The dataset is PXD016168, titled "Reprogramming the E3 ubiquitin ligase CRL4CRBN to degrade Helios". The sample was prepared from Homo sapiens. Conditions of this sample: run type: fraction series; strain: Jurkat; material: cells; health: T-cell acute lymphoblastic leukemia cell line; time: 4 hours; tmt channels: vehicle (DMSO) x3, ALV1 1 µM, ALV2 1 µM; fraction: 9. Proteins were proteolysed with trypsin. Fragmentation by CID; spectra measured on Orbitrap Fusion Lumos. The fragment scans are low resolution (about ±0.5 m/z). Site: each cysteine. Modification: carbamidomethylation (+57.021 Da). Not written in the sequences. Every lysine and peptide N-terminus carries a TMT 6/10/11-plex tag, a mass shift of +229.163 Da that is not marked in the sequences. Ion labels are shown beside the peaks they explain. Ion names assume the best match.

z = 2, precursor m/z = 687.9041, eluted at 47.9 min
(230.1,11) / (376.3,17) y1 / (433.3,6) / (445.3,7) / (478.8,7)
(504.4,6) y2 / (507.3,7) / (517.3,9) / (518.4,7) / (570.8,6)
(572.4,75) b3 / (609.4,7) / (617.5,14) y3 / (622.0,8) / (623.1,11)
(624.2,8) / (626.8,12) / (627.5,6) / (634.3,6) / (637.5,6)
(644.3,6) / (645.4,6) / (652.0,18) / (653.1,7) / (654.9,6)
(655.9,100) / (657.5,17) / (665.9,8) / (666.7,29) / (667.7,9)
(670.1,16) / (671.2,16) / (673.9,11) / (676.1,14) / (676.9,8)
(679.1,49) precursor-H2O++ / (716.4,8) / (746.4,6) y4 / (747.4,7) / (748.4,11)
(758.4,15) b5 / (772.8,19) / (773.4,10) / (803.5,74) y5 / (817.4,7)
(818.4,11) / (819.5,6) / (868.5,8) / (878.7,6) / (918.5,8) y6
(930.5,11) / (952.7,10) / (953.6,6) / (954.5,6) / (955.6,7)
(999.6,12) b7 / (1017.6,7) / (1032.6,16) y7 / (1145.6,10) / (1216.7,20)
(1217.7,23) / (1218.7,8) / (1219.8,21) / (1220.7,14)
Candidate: LNDGELQK
Est. probability: 0.99
Modified residues: only the fixed ones
Chemical formula: C54[13C]8H105N13[15N]2O19
Calculated monoisotopic mass: 1373.7920 Da
Error: +1.2 ppm
Share of listed intensity explained: 32%
Backbone bonds with an ion: 7 of 7
Observed mass: 1373.794 Da
Peptide ends: one end was not made by the enzyme
Order not fixed by the main ion series: none